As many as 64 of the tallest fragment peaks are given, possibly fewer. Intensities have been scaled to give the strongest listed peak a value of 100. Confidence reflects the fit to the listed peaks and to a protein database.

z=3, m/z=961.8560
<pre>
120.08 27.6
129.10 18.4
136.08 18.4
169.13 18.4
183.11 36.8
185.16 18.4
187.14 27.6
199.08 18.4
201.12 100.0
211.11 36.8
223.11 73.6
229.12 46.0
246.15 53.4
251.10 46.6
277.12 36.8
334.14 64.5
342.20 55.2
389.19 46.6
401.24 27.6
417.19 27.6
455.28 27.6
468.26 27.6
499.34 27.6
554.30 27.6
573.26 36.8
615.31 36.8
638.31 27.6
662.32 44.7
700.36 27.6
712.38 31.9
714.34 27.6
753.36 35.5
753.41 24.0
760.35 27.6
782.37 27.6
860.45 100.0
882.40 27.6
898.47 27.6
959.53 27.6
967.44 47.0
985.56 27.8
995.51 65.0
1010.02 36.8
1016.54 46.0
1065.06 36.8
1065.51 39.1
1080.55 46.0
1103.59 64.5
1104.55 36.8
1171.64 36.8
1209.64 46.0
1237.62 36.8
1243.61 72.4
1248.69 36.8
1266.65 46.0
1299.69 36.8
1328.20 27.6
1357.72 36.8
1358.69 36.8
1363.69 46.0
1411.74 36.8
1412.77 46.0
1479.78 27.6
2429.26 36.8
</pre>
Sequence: EVILSGGVINSPQLLM(ox)LSGVGNADDLKK
Match confidence: 0.90
Competing matches: none
Modifications: oxidation on M16
Intensity explained: 32%
Cleavages seen: 10 of 27
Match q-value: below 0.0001
Taxon: Sus scrofa
Precursor neutral mass: 2882.546 Da
Fragment matches:
<pre>
120.08 27.6 = none
129.10 18.4 = y1-H2O+
136.08 18.4 = none
169.13 18.4 = none
183.11 36.8 = none
185.16 18.4 = none
187.14 27.6 = none
199.08 18.4 = none
201.12 100.0 = a2+
211.11 36.8 = b2-H2O+
223.11 73.6 = none
229.12 46.0 = b2+
246.15 53.4 = none
251.10 46.6 = none
277.12 36.8 = none
334.14 64.5 = none
342.20 55.2 = b3+
389.19 46.6 = none
401.24 27.6 = none
417.19 27.6 = none
455.28 27.6 = b4+
468.26 27.6 = none
499.34 27.6 = none
554.30 27.6 = none
573.26 36.8 = none
615.31 36.8 = none
638.31 27.6 = none
662.32 44.7 = none
700.36 27.6 = none
712.38 31.9 = none
714.34 27.6 = none
753.36 35.5 = none
753.41 24.0 = none
760.35 27.6 = none
782.37 27.6 = none
860.45 100.0 = y8+
882.40 27.6 = none
898.47 27.6 = none
959.53 27.6 = y9+
967.44 47.0 = none
985.56 27.8 = none
995.51 65.0 = none
1010.02 36.8 = none
1016.54 46.0 = y10+
1065.06 36.8 = y20++
1065.51 39.1 = none
1080.55 46.0 = none
1103.59 64.5 = y11+
1104.55 36.8 = none
1171.64 36.8 = y23++
1209.64 46.0 = none
1237.62 36.8 = none
1243.61 72.4 = none
1248.69 36.8 = none
1266.65 46.0 = none
1299.69 36.8 = y13-CH4SO+
1328.20 27.6 = y26++
1357.72 36.8 = none
1358.69 36.8 = none
1363.69 46.0 = y13+
1411.74 36.8 = none
1412.77 46.0 = y14-CH4SO+
1479.78 27.6 = none
2429.26 36.8 = y24+
</pre>

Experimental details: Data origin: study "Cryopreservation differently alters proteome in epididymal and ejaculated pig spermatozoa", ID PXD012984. Species: Sus scrofa domesticus. For digestion, trypsin was used. The experiment used TripleTOF 5600 as its mass spectrometer.